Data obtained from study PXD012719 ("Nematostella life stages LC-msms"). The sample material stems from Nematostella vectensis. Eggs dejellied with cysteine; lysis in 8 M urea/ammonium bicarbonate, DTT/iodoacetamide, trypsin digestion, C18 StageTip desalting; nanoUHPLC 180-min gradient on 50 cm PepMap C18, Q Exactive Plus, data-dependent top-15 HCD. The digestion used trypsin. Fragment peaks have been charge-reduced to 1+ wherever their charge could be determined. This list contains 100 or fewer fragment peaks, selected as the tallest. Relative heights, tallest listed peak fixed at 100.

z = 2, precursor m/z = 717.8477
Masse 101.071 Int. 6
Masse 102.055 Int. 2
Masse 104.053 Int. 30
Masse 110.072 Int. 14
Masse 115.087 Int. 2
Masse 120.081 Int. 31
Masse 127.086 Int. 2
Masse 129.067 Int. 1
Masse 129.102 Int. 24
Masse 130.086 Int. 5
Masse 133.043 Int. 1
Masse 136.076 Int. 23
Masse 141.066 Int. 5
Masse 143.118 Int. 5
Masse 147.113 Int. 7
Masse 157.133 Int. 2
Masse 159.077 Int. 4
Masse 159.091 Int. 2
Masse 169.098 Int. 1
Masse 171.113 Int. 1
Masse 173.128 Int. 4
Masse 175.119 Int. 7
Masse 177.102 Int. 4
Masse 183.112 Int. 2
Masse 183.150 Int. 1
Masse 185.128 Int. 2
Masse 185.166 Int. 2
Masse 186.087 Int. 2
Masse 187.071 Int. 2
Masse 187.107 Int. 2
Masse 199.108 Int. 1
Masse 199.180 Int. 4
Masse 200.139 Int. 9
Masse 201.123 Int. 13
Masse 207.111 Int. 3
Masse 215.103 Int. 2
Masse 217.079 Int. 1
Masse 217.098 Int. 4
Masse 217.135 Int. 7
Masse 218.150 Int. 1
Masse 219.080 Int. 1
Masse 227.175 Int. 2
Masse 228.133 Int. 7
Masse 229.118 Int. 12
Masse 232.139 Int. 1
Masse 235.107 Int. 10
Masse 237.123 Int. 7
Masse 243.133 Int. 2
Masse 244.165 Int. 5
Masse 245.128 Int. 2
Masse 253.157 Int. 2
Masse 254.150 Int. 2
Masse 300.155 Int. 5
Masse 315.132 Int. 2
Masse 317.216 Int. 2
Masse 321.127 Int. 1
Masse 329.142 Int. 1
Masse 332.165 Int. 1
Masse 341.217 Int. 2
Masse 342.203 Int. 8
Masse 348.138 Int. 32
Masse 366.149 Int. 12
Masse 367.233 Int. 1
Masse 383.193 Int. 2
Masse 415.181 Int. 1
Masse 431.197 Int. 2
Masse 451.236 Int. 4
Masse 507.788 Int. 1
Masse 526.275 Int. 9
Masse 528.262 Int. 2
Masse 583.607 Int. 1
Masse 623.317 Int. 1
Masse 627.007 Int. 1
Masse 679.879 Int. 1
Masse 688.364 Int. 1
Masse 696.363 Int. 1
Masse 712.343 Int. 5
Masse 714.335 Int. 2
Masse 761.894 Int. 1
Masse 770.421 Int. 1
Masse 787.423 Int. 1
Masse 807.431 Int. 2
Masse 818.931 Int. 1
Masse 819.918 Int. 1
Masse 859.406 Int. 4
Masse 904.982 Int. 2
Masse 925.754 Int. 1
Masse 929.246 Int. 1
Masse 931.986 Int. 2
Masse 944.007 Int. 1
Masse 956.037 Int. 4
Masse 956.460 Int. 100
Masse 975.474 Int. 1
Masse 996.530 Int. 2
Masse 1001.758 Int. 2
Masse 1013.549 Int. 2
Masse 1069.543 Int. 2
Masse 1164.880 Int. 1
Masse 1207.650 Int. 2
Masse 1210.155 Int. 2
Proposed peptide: FSMIPFADFFGR
Confidence: firm, 99%
Modifications: none
Monoisotopic mass: 1433.6802 Da
Mass error: +0.5 ppm
Explained intensity: 49%
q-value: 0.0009
Protein: Cytochrome P450 (NEMVEDRAFT_v1g176140, A7T162)
Location: 214-225
Observed mass: 1433.681 Da
Stretches of unproven order: F1-S2, A7-D8
Peak labels: y1 = 175.119, y2 = 232.139, y4 = 526.275, y6 = 712.343, y7 = 859.406, y8 = 956.460, y9 = 1069.543, b2 = 235.107, b3 = 366.149, b2-H2O = 217.098, b3-H2O = 348.138, a2 = 207.111, AD-CO internal = 159.077, AD internal = 187.071, SM internal = 219.080, PF internal = 245.128, SMI internal = 332.165, imm. M = 104.053, imm. F = 120.081